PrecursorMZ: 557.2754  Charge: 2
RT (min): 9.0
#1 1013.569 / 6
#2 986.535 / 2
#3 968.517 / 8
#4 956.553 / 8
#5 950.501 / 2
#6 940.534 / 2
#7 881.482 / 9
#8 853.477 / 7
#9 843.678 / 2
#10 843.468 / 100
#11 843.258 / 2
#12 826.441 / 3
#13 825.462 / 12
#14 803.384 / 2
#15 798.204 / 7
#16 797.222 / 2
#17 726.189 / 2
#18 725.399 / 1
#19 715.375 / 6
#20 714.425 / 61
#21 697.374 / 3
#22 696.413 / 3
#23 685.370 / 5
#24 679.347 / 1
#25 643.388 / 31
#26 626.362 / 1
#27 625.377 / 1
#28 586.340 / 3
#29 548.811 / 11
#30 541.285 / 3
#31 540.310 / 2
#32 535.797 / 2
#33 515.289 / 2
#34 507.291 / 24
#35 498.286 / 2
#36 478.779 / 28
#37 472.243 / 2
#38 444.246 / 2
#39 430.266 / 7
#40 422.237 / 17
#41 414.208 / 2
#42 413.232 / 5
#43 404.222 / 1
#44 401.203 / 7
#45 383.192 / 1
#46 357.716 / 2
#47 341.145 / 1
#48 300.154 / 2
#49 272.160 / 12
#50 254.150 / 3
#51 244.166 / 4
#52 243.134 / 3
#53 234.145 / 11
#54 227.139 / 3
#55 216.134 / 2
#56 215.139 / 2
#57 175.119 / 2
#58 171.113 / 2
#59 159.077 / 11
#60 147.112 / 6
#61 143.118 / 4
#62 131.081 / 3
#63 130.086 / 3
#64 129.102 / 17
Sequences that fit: {"MEQALHASAR": "90%"}
Modifications: none; Molecular formula: C45H76N16O15S; Calculated mass: 1112.5397 Da; Precursor error: -3.1 ppm; Share of listed intensity explained: 3%; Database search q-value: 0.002; Precursor neutral mass: 1112.536 Da
Peak assignments:
ion	m/z
y8	853.477
y5	541.285
y1	175.119
y7	725.399
y4	404.222

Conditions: In terms of species, the sample is from Akkermansia muciniphila ATCC BAA-835. The sample: strain: MucT (ATCC BAA-835); material: cells; medium: basal medium; treatment: vehicle control; time: 21 h. Proteolysis: trypsin. Instrument: Orbitrap Exploris 480, HCD.